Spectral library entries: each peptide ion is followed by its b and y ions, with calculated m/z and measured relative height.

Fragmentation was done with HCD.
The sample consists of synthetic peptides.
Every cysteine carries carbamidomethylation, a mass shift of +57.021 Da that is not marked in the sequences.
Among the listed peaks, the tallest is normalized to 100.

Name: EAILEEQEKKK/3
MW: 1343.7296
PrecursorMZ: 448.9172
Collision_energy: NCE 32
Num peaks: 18
147.113 13 y1
201.087 8 b2
202.155 1 y3^2
275.208 8 y2
314.171 1 b3
330.706 2 y5^2
395.227 12 y6^2
403.303 8 y3
427.255 1 b4
459.748 41 y7^2
516.290 100 y8^2
532.345 6 y4
572.832 14 y9^2
608.351 2 y10^2
660.404 8 y5
789.446 18 y6
918.489 14 y7
1031.573 3 y8

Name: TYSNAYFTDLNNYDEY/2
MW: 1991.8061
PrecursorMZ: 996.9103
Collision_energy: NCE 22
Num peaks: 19
182.081 52 y1
311.124 33 y2
426.151 30 y3
537.230 68 b5
589.214 39 y4
700.294 71 b6
703.257 37 y5
817.300 58 y6
847.362 55 b7
930.384 69 y7
948.410 58 b8
1063.437 45 b9
1146.459 76 y9
1176.521 41 b10
1290.564 30 b11
1293.527 100 y10
1456.590 67 y11
1567.670 55 b13
1682.697 31 b14

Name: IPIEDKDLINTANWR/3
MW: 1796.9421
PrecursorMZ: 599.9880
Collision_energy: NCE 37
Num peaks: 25
175.119 30 y1
211.144 34 b2
324.167 3 y5^2
324.228 3 b3
361.198 17 y2
406.213 12 b7^2
453.271 2 b4
462.755 2 b8^2
475.241 23 y3
546.278 44 y4
568.298 3 b5
615.833 9 y10^2
647.326 43 y5
673.347 5 y11^2
737.868 8 y12^2
761.369 100 y6
794.410 10 y13^2
811.420 19 b7
812.422 9 b14^2
842.936 5 y14^2
874.453 34 y7
924.504 9 b8
1102.564 25 y9
1345.686 4 y11
1474.729 5 y12

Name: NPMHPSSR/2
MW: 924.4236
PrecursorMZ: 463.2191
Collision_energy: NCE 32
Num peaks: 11
175.119 7 y1
212.103 10 b2
292.151 29 y5^2
343.143 15 b3
349.183 4 y3
357.671 5 y6^2
406.198 34 y7^2
446.236 100 y4
480.202 9 b4
583.295 67 y5
714.335 22 y6

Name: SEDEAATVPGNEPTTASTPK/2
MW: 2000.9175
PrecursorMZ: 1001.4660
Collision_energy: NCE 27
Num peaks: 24
217.082 1 b2
244.166 2 y2
332.109 2 b3
345.213 1 y3
432.245 1 y4
461.151 3 b4
503.282 1 y5
532.189 5 b5
600.299 3 y12^2
603.226 5 b6
604.330 1 y6
649.833 1 y13^2
704.273 5 b7
802.430 6 y8
803.342 4 b8
931.473 1 y9
957.416 1 b10
1045.516 1 y10
1102.537 2 y11
1199.590 100 y12
1298.659 8 y13
1399.706 7 y14
1470.743 4 y15
1541.781 1 y16

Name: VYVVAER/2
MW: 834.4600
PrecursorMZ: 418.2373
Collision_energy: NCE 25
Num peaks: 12
175.119 4 y1
237.637 1 y4^2
263.139 36 b2
287.171 2 y5^2
304.162 2 y2
362.207 6 b3
368.703 1 y6^2
375.199 14 y3
461.276 1 b4
474.267 41 y4
573.336 100 y5
736.399 24 y6